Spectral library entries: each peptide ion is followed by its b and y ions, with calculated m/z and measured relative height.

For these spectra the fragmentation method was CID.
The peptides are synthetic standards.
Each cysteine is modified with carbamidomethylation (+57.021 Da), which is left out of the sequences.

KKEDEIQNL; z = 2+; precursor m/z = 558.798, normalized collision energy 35
246.145 0.26 <y2+>
257.197 0.05 <b2+>
372.200 0.04 <b6++>
374.203 0.16 <y3+>
386.240 0.06 <b3+>
436.230 0.14 <b7++>
487.287 0.11 <y4+>
493.251 1.00 <b8++>
494.751 0.45 <y8++>
501.267 0.41 <b4+>
616.330 0.15 <y5+>
630.309 0.19 <b5+>
731.357 0.02 <y6+>
743.393 0.53 <b6+>
860.400 0.50 <y7+>
871.452 0.78 <b7+>
985.495 0.04 <b8+>
988.495 0.12 <y8+>

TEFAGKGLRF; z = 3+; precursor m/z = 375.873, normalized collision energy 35
231.098 0.21 <b2+>
310.698 0.01 <y5++>
339.208 0.05 <y6++>
448.261 1.00 <y8++>
449.203 0.47 <b4+>
492.293 0.04 <y4+>
512.782 0.16 <y9++>

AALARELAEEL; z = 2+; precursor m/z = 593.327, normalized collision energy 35
256.166 0.02 <b3+>
261.145 0.10 <y2+>
327.203 0.02 <b4+>
390.187 0.09 <y3+>
398.737 0.02 <b8++>
461.224 0.20 <y4+>
463.259 0.16 <b9++>
483.304 0.07 <b5+>
522.290 0.11 <y9++>
527.780 1.00 <b10++>
557.809 0.03 <y10++>
574.308 0.06 <y5+>
612.346 0.04 <b6+>
703.351 0.05 <y6+>
725.430 0.54 <b7+>
796.468 0.42 <b8+>
859.452 0.03 <y7+>
925.510 0.51 <b9+>
930.489 0.04 <y8+>
1043.573 0.01 <y9+>
1054.553 0.13 <b10+>

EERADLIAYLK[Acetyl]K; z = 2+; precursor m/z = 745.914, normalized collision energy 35
317.218 0.36 <y2+>
415.194 0.04 <b3+>
430.302 0.21 <y3+>
486.231 0.02 <b4+>
503.303 0.01 <y8++>
531.267 0.03 <b9++>
587.809 0.01 <b10++>
593.366 0.27 <y4+>
601.258 0.35 <b5+>
616.872 0.29 <y10++>
664.403 0.38 <y5+>
672.862 0.09 <b11++>
681.393 1.00 <y11++>
714.342 0.14 <b6+>
777.487 0.10 <y6+>
827.426 0.35 <b7+>
890.571 0.36 <y7+>
898.463 0.47 <b8+>
1005.598 0.05 <y8+>
1061.526 0.51 <b9+>
1076.635 0.07 <y9+>
1174.610 0.72 <b10+>
1344.716 0.45 <b11+>

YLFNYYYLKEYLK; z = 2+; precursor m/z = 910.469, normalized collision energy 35
277.155 0.07 <b2+>
423.260 0.17 <y3+>
424.223 0.11 <b3+>
538.266 0.06 <b4+>
552.303 0.22 <y4+>
560.308 0.04 <y8++>
634.821 0.01 <b9++>
641.840 0.08 <y9++>
680.398 0.23 <y5+>
698.861 0.12 <y10++>
699.342 0.06 <b10++>
701.329 0.15 <b5+>
772.395 1.00 <y11++>
780.874 0.02 <b11++>
793.482 0.24 <y6+>
828.937 0.22 <y12++>
837.416 0.04 <b12++>
864.393 0.12 <b6+>
956.545 0.49 <y7+>
1027.456 0.06 <b7+>
1119.609 0.85 <y8+>
1140.540 0.07 <b8+>
1268.635 0.04 <b9+>
1282.672 0.35 <y9+>
1396.715 0.32 <y10+>
1397.678 0.34 <b10+>
1543.783 0.27 <y11+>
1560.741 0.10 <b11+>
1656.867 0.03 <y12+>
1673.825 0.13 <b12+>

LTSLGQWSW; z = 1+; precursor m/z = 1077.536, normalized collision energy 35
472.277 0.02 <b5+>
478.208 0.16 <y3+>
600.335 0.25 <b6+>
606.267 0.16 <y4+>
663.289 0.18 <y5+>
776.373 0.35 <y6+>
786.414 0.81 <b7+>
863.405 1.00 <y7+>
873.446 0.98 <b8+>
964.452 0.06 <y8+>

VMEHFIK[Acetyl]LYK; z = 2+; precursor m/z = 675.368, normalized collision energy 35
231.116 0.06 <b2+>
310.176 0.16 <y2+>
322.647 0.01 <b5++>
353.729 0.01 <y5++>
360.159 0.09 <b3+>
423.260 0.15 <y3+>
427.263 0.04 <y6++>
464.241 0.19 <b7++>
495.792 0.76 <y7++>
497.218 0.29 <b4+>
520.784 0.09 <b8++>
560.313 0.55 <y8++>
593.366 0.65 <y4+>
602.315 0.15 <b9++>
625.834 0.53 <y9++>
644.286 0.77 <b5+>
706.450 0.54 <y5+>
757.370 0.23 <b6+>
853.518 1.00 <y6+>
927.476 0.38 <b7+>
990.577 0.50 <y7+>
1040.560 0.40 <b8+>
1119.620 0.44 <y8+>
1203.623 0.40 <b9+>
1250.660 0.02 <y9+>

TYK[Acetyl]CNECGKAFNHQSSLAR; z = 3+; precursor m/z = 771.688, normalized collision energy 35
265.118 0.03 <b2+>
331.185 0.04 <y6++>
359.240 0.03 <y3+>
399.714 0.07 <y7++>
435.224 0.09 <b3+>
446.272 0.03 <y4+>
456.736 0.05 <y8++>
528.200 0.02 <b8++>
530.270 0.04 <y9++>
533.304 0.14 <y5+>
565.789 0.11 <y10++>
595.254 0.03 <b4+>
627.766 0.03 <b10++>
629.836 0.02 <y11++>
658.347 0.11 <y12++>
661.363 0.14 <y6+>
701.300 0.03 <b11++>
709.297 0.03 <b5+>
738.362 0.36 <y13++>
758.321 0.04 <b12++>
798.422 0.11 <y7+>
802.884 0.06 <y14++>
826.851 0.08 <b13++>
838.340 0.03 <b6+>
859.905 0.34 <y15++>
890.880 0.06 <b14++>
912.465 0.09 <y8+>
934.396 0.02 <b15++>
939.920 1.00 <y16++>
998.371 0.01 <b7+>
1024.973 0.87 <y17++>
1034.454 0.02 <b17++>
1059.533 0.05 <y9+>
1069.973 0.04 <b18++>
1106.505 0.02 <y18++>
1130.570 0.06 <y10+>
1183.487 0.02 <b9+>
1254.524 0.03 <b10+>
1258.665 0.01 <y11+>
1401.593 0.02 <b11+>
1515.635 0.02 <b12+>

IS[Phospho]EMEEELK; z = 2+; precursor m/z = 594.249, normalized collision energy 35
260.197 0.23 <y2+>
281.090 0.14 <b2+>
389.239 0.10 <y3+>
389.686 0.03 <y6++>
410.132 1.00 <b3+>
454.207 0.02 <y7++>
518.282 0.22 <y4+>
537.707 0.09 <y8++>
541.173 0.09 <b4+>
647.325 0.16 <y5+>
670.215 0.05 <b5+>
778.365 0.19 <y6+>
799.258 0.06 <b6+>
907.408 0.14 <y7+>
928.301 0.05 <b7+>
1041.385 0.06 <b8+>
1074.406 0.14 <y8+>

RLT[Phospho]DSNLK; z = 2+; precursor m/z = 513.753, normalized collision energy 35
147.113 0.03 <y1+>
260.197 0.09 <y2+>
270.192 0.19 <b2+>
283.620 0.02 <b4++>
288.653 0.04 <y5++>
327.136 0.03 <b5++>
374.240 0.07 <y3+>
379.160 0.01 <y6++>
384.158 0.03 <b6++>
435.702 0.08 <y7++>
440.700 0.05 <b7++>
451.206 0.19 <b3+>
461.272 1.00 <y4+>
566.233 0.53 <b4+>
576.299 0.60 <y5+>
653.265 0.06 <b5+>
757.313 0.05 <y6+>
767.308 0.13 <b6+>
870.397 0.02 <y7+>
880.392 0.30 <b7+>

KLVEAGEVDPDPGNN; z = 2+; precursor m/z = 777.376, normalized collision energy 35
341.255 0.03 <b3+>
401.178 0.59 <y4+>
470.297 0.05 <b4+>
516.205 0.02 <y5+>
541.334 0.08 <b5+>
598.356 0.05 <b6+>
613.258 0.50 <y6+>
711.349 0.40 <b14++>
727.398 0.13 <b7+>
728.285 0.53 <y7+>
826.467 0.61 <b8+>
827.353 0.26 <y8+>
941.494 0.69 <b9+>
956.396 0.04 <y9+>
1013.417 0.09 <y10+>
1038.547 0.01 <b10+>
1084.454 0.08 <y11+>
1153.573 1.00 <b11+>
1213.497 0.08 <y12+>
1250.626 0.02 <b12+>
1307.648 0.03 <b13+>
1312.565 0.01 <y13+>

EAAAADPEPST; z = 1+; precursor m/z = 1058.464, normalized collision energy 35
304.150 0.08 <y3+>
433.193 0.01 <y4+>
529.225 0.13 <b6+>
530.246 0.86 <y5+>
626.278 0.02 <b7+>
645.273 0.31 <y6+>
716.310 0.17 <y7+>
755.321 1.00 <b8+>
787.347 0.18 <y8+>
852.373 0.02 <b9+>
858.384 0.17 <y9+>
939.405 0.40 <b10+>

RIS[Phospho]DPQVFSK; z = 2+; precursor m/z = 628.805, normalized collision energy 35
234.145 0.07 <y2+>
270.192 0.06 <b2+>
381.213 0.16 <y3+>
437.191 0.02 <b3+>
438.702 0.01 <b7++>
480.282 0.03 <y4+>
552.218 0.59 <b4+>
555.753 0.02 <b9++>
705.393 1.00 <y6+>
777.329 0.05 <b6+>
820.420 0.12 <y7+>
876.398 0.14 <b7+>
987.418 0.04 <y8+>
1023.466 0.07 <b8+>
1110.498 0.02 <b9+>